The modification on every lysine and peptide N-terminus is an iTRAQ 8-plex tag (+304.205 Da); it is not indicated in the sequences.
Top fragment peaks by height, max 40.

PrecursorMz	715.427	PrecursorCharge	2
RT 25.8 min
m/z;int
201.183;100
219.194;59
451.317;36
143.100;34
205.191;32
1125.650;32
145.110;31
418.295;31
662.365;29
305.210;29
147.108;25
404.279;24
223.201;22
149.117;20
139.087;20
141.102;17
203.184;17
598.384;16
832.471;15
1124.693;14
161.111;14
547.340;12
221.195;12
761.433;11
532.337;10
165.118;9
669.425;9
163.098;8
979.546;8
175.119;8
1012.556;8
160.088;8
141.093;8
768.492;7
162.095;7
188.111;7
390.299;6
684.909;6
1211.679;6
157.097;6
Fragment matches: 451.317 [y(1)+ +K], 598.384 [y(2)+ +F], 669.425 [y(3)+ +A], 768.492 [y(4)+ +V], 1012.556 [y(6)+ +ED], 418.295 [b(1)+ +L], 547.340 [b(2)+ +E], 662.365 [b(3)+ +D], 761.433 [b(4)+ +V], 832.471 [b(5)+ +A], 979.546 [b(6)+ +F], 390.299 [a(1)+], 305.210 [cleaved tag]
First choice: LEDVAFK (99%)
Formula: C52[13C]14H108N14[15N]2O18 | Monoisotopic mass: 1428.8438 Da | Matched intensity: 28% | Bond coverage: 6 of 6 | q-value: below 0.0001 | Precursor neutral mass: 1428.839 Da | Order not shown by the fragments: none

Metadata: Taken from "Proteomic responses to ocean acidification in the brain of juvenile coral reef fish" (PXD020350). The sample is from Acanthochromis polyacanthus. Sample conditions: material: whole brain; time: juvenile, 5 weeks old; extract: protein, tryptic peptides, SCX fractionated; mixed channels: control and elevated CO2 (short-term, long-term, inter-generational) for sensitive and tolerant parental phenotypes. The proteins underwent trypsin digestion. MS/MS acquired on Q Exactive HF.